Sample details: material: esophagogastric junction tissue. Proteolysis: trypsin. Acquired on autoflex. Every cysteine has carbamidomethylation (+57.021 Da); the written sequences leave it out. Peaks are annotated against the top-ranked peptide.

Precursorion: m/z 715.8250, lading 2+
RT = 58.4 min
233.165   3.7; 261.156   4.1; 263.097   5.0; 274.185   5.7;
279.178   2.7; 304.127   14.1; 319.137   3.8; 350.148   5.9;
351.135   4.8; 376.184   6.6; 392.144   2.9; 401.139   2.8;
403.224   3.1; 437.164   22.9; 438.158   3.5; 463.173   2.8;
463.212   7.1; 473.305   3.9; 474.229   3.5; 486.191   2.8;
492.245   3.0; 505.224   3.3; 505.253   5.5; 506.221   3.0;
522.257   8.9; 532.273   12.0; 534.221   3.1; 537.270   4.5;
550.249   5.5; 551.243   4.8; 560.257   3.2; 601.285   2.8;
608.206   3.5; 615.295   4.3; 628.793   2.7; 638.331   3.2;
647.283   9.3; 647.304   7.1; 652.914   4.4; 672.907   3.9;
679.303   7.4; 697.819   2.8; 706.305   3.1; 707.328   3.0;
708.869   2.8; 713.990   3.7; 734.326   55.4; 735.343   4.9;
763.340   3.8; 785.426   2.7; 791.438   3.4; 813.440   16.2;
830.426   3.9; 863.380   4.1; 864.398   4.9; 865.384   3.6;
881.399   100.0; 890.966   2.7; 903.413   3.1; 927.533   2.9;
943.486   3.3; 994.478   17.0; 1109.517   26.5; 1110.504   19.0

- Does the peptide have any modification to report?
  No reportable modification.

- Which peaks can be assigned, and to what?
  274.185,y2+
403.224,y3+
532.273,y4+
647.304,y5+
734.326,y6+
881.399,y7+
994.478,y8+
1109.517,y9+
628.793,y10++
437.164,b4+
550.249,b5+
863.380,y7-H2O+
304.127,b3-H2O+
679.303,b6-H2O+
522.257,a5+
376.184,int. FDI

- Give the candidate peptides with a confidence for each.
  SSFDIFSDEEVR (firm, 99%)

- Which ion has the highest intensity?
  m/z 881.399 corresponds to y7+, i.e. the last 7 residues (FSDEEVR), charge 1+.

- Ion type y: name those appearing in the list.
  y2, y3, y4, y5, y6, y7, y8, y9 and y10.

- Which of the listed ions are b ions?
  b4 and b5.